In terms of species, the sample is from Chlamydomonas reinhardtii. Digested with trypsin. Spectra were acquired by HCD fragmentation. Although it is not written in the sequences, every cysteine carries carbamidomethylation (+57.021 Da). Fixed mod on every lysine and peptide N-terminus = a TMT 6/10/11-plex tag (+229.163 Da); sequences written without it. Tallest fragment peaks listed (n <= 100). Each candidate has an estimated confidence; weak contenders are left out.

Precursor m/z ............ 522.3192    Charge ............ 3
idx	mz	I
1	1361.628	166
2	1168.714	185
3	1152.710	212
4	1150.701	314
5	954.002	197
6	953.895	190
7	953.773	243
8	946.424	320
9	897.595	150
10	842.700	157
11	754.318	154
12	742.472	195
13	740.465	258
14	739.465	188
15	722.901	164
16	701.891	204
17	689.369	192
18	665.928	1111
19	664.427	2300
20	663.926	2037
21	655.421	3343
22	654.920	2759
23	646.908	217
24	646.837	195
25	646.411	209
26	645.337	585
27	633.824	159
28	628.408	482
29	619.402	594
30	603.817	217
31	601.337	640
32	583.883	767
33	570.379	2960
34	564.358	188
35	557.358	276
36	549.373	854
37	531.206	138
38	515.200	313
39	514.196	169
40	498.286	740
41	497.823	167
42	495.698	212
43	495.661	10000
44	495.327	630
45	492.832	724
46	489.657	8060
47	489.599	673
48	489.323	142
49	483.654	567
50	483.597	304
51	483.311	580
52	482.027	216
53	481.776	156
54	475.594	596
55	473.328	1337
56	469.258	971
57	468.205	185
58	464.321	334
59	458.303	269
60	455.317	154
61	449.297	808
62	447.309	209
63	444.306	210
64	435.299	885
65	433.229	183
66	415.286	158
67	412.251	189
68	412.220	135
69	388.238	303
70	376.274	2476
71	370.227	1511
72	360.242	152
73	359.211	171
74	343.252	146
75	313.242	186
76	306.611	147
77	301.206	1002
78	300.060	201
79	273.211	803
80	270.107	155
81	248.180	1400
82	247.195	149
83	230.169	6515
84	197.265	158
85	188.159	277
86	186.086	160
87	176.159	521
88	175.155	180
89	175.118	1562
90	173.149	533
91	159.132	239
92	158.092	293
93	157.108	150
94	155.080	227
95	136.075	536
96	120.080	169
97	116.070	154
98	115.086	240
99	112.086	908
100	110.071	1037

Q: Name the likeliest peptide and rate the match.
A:
* AS(+79.97)LGKPPK (prob. 99%)

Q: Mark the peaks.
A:
376.274 y1
473.328 y2
570.379 y3
464.321 y4^2+
492.832 y5^2+
549.373 y6^2+
301.206 b1
468.205 b2
498.286 b5^2+
455.317 y2-H2O
583.883 y7-H3PO4^2+
370.227 b2-H3PO4
483.311 b3-H3PO4
897.595 b5-H3PO4
449.297 b5-H3PO4^2+
497.823 b6-H3PO4^2+
273.211 a1
489.657 p-H3PO4^3+
230.169 intact tag

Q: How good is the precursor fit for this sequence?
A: By calculation the m/z is 522.3192, which means an error of 0.0 ppm.

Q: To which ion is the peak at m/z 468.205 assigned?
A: m/z: 468.205 | Ion: b2 | Description: the first 2 residues (AS), charge 1+

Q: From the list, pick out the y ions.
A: y1, y2, y3, y4, y5 and y6.